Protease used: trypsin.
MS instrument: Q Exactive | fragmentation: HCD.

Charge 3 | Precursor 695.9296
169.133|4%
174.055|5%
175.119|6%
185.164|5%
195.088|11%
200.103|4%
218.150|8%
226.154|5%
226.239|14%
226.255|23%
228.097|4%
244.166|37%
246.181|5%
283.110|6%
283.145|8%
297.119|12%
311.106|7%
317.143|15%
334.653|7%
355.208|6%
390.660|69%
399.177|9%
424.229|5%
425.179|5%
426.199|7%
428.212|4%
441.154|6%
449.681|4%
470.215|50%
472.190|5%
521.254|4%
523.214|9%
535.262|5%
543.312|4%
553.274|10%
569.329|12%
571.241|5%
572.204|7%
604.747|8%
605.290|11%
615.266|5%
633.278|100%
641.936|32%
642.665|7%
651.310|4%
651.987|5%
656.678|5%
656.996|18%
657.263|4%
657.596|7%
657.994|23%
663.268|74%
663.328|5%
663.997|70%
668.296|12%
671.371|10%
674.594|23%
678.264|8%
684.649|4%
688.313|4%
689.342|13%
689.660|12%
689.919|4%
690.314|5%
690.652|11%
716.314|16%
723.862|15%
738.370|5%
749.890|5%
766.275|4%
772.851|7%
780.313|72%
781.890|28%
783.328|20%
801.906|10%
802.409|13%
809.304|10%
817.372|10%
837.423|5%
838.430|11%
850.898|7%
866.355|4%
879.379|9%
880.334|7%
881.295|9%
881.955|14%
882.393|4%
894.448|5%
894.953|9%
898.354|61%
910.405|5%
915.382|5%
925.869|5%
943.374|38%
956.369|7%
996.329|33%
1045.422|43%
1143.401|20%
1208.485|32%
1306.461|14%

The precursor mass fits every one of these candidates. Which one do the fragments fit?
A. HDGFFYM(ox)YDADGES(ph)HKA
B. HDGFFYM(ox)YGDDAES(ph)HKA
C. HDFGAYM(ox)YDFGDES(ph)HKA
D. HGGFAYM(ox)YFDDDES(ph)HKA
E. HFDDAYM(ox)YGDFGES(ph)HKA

Answer: D
Tally of matched b and y ions: 2 for A, 2 for B, 3 for C, 18 for D and 2 for E.

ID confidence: very strong, 99%
Fragment annotation: 218.150 y2, 355.208 y3, 766.275 y6, 881.295 y7, 441.154 y7²⁺, 996.329 y8, 1143.401 y9, 572.204 y9²⁺, 1306.461 y10, 195.088 b2, 399.177 b4, 470.215 b5, 633.278 b6, 317.143 b6²⁺, 780.313 b7, 390.660 b7²⁺, 943.374 b8, 472.190 b8²⁺, 424.229 y4-H3PO4, 553.274 y5-H3PO4, 668.296 y6-H3PO4, 334.653 y6-H3PO4²⁺, 783.328 y7-H3PO4, 898.354 y8-H3PO4, 449.681 y8-H3PO4²⁺, 1045.422 y9-H3PO4, 523.214 y9-H3PO4²⁺, 1208.485 y10-H3PO4, 604.747 y10-H3PO4²⁺, 678.264 y11-H3PO4²⁺, 925.869 y16-H3PO4²⁺, 615.266 b6-H2O, 716.314 b7-CH4SO, 879.379 b8-CH4SO, 915.382 a8, 663.268 parent-H3PO4³⁺, 674.594 parent-CH4SO³⁺, 689.919 parent-H2O³⁺, 283.110 internal-YM(ox)-CO, 311.106 internal-YM(ox)